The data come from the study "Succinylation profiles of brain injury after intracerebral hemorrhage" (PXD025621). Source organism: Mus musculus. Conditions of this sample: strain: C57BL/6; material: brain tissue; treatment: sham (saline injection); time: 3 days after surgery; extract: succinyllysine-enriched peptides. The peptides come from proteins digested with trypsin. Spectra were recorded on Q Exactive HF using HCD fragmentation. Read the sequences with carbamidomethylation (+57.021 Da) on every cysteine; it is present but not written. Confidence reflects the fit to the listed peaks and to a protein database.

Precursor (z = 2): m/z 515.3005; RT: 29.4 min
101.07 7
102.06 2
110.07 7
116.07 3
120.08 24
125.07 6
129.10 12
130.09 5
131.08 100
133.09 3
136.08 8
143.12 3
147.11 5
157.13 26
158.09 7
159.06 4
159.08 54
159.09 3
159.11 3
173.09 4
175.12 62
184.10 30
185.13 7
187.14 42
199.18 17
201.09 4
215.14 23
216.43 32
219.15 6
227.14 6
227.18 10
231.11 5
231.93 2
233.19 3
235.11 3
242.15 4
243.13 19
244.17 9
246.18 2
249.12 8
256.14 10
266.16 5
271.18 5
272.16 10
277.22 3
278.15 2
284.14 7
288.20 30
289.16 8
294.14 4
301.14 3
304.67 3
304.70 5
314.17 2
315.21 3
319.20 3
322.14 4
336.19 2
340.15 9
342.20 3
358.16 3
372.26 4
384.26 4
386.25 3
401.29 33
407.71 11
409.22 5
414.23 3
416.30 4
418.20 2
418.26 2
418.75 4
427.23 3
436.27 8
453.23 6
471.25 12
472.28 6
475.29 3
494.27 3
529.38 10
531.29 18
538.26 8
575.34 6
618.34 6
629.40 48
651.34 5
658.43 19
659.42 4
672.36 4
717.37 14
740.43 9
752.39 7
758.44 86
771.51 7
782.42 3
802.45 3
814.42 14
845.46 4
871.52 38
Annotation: 175.12 [y1 +R]; 288.20 [y2 +L]; 401.29 [y3 +L]; 629.40 [y4 +K[+100.0160]]; 758.44 [y5 +E]; 871.52 [y6 +I]; 436.27 [y6^2]; 159.08 [b2 +SA]; 272.16 [b3 +I]; 158.09 [y1-17]; 271.18 [y2-17]; 384.26 [y3-17]; 740.43 [y5-18]; 131.08 [a2]; 244.17 [a3]; 157.13 [int AI-28]; 185.13 [int AI]; 199.18 [int LL-28]; 215.14 [int IE-28]; 227.18 [int LL]; 243.13 [int IE]; 314.17 [int AIE]; 342.20 [int K[+100.0160]L]; 453.23 [int IEK[+100.0160]-18]; 471.25 [int IEK[+100.0160]]; 102.06 [imm. E]
Match: SAIEK[+100.0160]LLR, strong
Formula: C45H80N12O15; Precursor mass error: -0.2 ppm; Explained intensity: 56%; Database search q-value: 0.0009; Protein match: Iron-sulfur cluster transfer protein NUBPL (Nubpl, Q9CWD8); Location: 163-170; Organism: Mus musculus; Termini: one end was not made by the enzyme; Residues the ladder does not order: S1-A2